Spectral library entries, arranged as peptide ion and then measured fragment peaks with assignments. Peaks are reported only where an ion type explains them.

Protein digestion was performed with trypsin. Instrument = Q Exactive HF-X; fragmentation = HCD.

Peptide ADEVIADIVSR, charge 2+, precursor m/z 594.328
> 102.057|12% imm. E
> 157.136|5% int IA-28
> 159.079|16% a2
> 175.121|13% y1
> 185.131|6% int IA
> 187.074|57% b2
> 201.126|14% int EV-28
> 211.110|6% int EV-18
> 229.120|18% int EV
> 245.079|11% int DE
> 262.154|10% y2
> 300.157|13% int IAD
> 316.118|78% b3
> 344.149|9% int DEV
> 361.224|9% y3
> 387.194|12% a4
> 397.176|6% b4-18
> 399.228|5% int VIAD
> 415.188|30% b4
> 474.309|28% y4
> 528.276|7% b5
> 589.338|29% y5
> 660.376|88% y6
> 773.461|100% y7
> 872.532|23% y8
> 1001.578|7% y9
Assignment confidence: fairly confident

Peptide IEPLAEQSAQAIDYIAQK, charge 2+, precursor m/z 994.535
> 136.077|10% imm. Y
> 147.114|19% y1
> 183.151|51% int PL-28
> 200.105|12% int AQ
> 211.146|54% int PL
> 215.142|21% a2
> 243.137|34% b2
> 258.148|14% y2-17
> 275.175|20% y2
> 282.184|54% int PLA
> 340.192|19% b3
> 346.212|73% y3
> 411.229|50% int EPLA
> 453.277|10% b4
> 459.297|24% y4
> 524.314|20% b5
> 539.288|36% int PLAEQ
> 622.365|31% y5
> 653.358|15% b6
> 737.390|41% y6
> 850.475|23% y7
> 864.459|11% y16-18^2
> 864.959|20% y16-17^2
> 873.467|100% y16^2
> 921.514|35% y8
> 1049.576|26% y9
> 1120.611|31% y10
> 1207.646|47% y11
> 1318.681|14% y12-17
> 1335.707|25% y12
> 1464.743|24% y13
> 1535.786|24% y14
Assignment confidence: confident

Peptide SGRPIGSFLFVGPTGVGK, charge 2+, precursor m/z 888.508
> 120.082|25% imm. F
> 129.104|53% y1-18
> 130.088|12% y1-17
> 143.119|10% int IG-28
> 147.115|24% y1
> 171.115|12% int IG
> 186.126|18% y2-18
> 204.137|95% y2
> 238.122|16% int GPT-18
> 256.132|13% int GPT
> 258.148|15% int IGS
> 301.166|46% b3
> 303.206|21% y3
> 313.154|12% int GPTG
> 360.229|40% y4
> 412.223|17% int PTGVG
> 422.243|14% y9-18^2
> 558.331|35% y6
> 597.340|10% y7-18
> 615.354|100% y7
> 714.421|28% y8
> 861.496|18% y9
> 879.502|19% p-18^2
> 880.002|30% p-18^2+i
> 915.515|22% b9
> 1062.586|34% b10
> 1133.658|28% a11
> 1161.656|78% b11
> 1218.676|43% b12
> 1475.836|14% y15
> 1544.882|10% a16
> 1572.878|18% b16
Assignment confidence: confident

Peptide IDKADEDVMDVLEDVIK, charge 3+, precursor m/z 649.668
> 104.054|58% imm. M
> 129.104|23% y1-18
> 130.088|10% y1-17
> 147.115|21% y1
> 187.110|26% int DV-28
> 201.126|5% a2
> 215.106|13% int DV
> 215.142|7% int LE-28
> 219.082|4% int MD-28
> 229.121|7% b2
> 243.137|9% int LE
> 245.081|5% int DE
> 247.078|25% int MD
> 260.201|17% y2
> 328.191|5% int DVL
> 344.148|11% int EDV
> 346.147|12% int DVM
> 358.165|10% int LED
> 358.718|5% y6^2
> 359.269|9% y3
> 394.182|15% b7^2
> 428.255|6% b4
> 443.715|6% b8^2
> 457.235|18% int DVLE
> 474.296|18% y4
> 543.284|8% b5
> 566.752|15% b10^2
> 603.343|56% y5
> 672.329|13% b6
> 716.428|100% y6
> 769.343|6% b7-18
> 787.355|66% b7
> 815.500|35% y7
> 858.437|6% a8
> 868.412|10% b8-18
> 886.426|60% b8
> 930.525|78% y8
> 1017.461|5% b9
> 1061.565|30% y9
> 1132.496|35% b10
> 1231.564|5% b11
Assignment confidence: confident

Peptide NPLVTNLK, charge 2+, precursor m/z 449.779
> 129.104|54% y1-18
> 130.088|33% y1-17
> 147.115|48% y1
> 184.110|12% a2
> 195.078|12% b2-17
> 212.105|14% b2
> 260.199|13% y2
> 308.163|19% b3-17
> 325.191|14% b3
> 374.242|12% y3
> 392.755|45% y7^2
> 475.293|62% y4
> 574.363|100% y5
> 687.449|37% y6
Assignment confidence: confident